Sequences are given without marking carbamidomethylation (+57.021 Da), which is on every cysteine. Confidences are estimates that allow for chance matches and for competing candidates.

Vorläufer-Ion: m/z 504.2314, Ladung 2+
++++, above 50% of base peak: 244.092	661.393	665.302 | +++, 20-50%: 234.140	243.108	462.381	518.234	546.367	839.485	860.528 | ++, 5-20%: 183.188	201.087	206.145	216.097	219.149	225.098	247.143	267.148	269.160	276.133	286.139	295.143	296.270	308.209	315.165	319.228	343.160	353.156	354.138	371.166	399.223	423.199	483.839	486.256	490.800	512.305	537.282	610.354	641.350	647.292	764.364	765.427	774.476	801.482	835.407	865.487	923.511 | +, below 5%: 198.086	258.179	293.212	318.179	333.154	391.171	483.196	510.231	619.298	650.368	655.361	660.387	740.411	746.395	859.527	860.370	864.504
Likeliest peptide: (+43.01)-EAVFFQSH
Probability correct: 99%
Mods: carbamylation on the N-terminus; Formula: C46H62N12O14; Intensity explained: 49%; Bond coverage: 6 of 7
Peak annotations:
- a2, 216.097
- int. VF-CO, 219.149
- y2-H2O, 225.098
- y2, 243.108
- b2, 244.092
- int. VF, 247.143
- int. FF-CO, 267.148
- int. FQ, 276.133
- int. FF, 295.143
- a3, 315.165
- int. AVF, 318.179
- y5++, 333.154
- b3, 343.160
- y3-H2O, 353.156
- y3-NH3, 354.138
- y3, 371.166
- int. FFQ, 423.199
- int. FFQS, 510.231
- y4, 518.234
- y5-H2O, 647.292
- y5, 665.302
- y6, 764.364
- y7, 835.407

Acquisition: The sample under study is from Homo sapiens. The sample: strain: BT-474; material: cultured breast cancer cells; extract: full proteome, hydrophilic strong anion exchange fractionation; fraction: 15. Frag. method: HCD.